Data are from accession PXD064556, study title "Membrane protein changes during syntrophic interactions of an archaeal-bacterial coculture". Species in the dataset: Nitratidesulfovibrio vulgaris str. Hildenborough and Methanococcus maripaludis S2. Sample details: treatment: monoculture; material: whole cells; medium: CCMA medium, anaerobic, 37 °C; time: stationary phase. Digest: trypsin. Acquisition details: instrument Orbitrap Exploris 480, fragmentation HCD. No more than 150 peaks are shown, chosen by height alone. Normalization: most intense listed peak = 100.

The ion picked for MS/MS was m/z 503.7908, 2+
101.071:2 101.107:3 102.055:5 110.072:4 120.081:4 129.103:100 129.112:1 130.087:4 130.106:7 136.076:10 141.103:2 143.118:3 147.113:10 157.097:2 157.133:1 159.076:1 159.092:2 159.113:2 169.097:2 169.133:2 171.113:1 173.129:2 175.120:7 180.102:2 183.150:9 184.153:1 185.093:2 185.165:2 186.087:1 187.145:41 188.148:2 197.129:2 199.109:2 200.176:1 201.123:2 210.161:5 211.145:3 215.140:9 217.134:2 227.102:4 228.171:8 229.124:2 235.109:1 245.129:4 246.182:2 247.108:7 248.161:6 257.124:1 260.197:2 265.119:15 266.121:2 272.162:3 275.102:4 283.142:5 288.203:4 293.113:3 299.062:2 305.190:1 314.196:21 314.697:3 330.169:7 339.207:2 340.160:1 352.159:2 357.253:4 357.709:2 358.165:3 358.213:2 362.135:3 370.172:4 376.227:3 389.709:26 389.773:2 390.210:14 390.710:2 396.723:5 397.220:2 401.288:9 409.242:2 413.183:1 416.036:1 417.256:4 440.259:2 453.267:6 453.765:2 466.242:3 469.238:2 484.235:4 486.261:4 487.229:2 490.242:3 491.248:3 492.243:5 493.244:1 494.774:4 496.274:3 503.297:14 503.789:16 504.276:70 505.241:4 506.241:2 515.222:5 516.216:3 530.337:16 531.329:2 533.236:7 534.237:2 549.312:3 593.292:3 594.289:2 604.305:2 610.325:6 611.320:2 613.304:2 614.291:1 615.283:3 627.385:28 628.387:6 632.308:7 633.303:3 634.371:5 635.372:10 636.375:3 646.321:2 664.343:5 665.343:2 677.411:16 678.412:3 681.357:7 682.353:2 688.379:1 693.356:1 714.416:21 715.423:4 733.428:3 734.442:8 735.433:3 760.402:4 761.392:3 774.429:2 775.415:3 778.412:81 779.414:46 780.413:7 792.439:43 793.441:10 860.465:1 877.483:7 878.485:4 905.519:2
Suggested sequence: TLDFLNRK - 99%
Modified residues: none
Mass error: +6.3 ppm
Bonds covered: 6 of 7
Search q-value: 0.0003
Protein: Radical SAM core domain-containing protein (MMP1495, Q6LX57)
Peaks accounted for: 101.11 = imm. K; 120.08 = imm. F; 129.10 = y1-H2O; 129.11 = imm. R; 130.09 = y1-NH3; 130.11 = y1-H2O isotope; 147.11 = y1; 187.15 = a2; 188.15 = a2 isotope; 197.13 = b2-H2O; 215.14 = b2; 330.17 = b3; 339.21 = y5(2+); 396.72 = y6(2+); 397.22 = y6(2+) isotope; 417.26 = y3; 453.27 = y7(2+); 453.77 = y7(2+) isotope; 494.77 = precursor-H2O(2+); 503.79 = precursor(2+); 530.34 = y4; 677.41 = y5; 678.41 = y5 isotope; 774.43 = y6-H2O; 775.42 = y6-NH3; 792.44 = y6; 793.44 = y6 isotope; 860.47 = b7; 905.52 = y7